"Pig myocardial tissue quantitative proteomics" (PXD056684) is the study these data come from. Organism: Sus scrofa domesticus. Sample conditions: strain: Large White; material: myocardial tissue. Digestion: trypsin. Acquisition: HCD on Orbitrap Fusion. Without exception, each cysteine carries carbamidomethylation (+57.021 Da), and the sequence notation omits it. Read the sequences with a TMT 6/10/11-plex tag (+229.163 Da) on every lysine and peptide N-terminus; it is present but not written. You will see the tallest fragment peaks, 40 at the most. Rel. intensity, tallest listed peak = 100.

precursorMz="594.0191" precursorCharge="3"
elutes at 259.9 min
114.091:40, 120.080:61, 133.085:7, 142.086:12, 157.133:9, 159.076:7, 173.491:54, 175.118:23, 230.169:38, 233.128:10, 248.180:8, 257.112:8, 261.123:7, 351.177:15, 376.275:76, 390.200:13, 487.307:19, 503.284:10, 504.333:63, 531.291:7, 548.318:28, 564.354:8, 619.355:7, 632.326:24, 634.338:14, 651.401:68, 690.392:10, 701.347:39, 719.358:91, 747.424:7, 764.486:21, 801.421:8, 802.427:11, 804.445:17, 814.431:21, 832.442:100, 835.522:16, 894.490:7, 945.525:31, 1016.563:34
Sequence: CIESLIAIFQK, probability 0.99
Precursor mass error: -0.9 ppm
Matched intensity: 71%
Cleavages seen: 10 of 10
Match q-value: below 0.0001
Protein: Protein S100-A11 (S100A11, P31950)
Location: 11-21
Species: Sus scrofa
Precursor neutral mass: 1779.035 Da
Order not fixed by the main ion series: none
Assigned peaks: 376.275 [y1], 504.333 [y2], 651.401 [y3], 764.486 [y4], 835.522 [y5], 390.200 [b1], 503.284 [b2], 632.326 [b3], 719.358 [b4], 832.442 [b5], 945.525 [b6], 1016.563 [b7], 487.307 [y2-NH3], 701.347 [b4-H2O], 814.431 [b5-H2O], 804.445 [a5], 120.080 [immonium F], 230.169 [whole tag]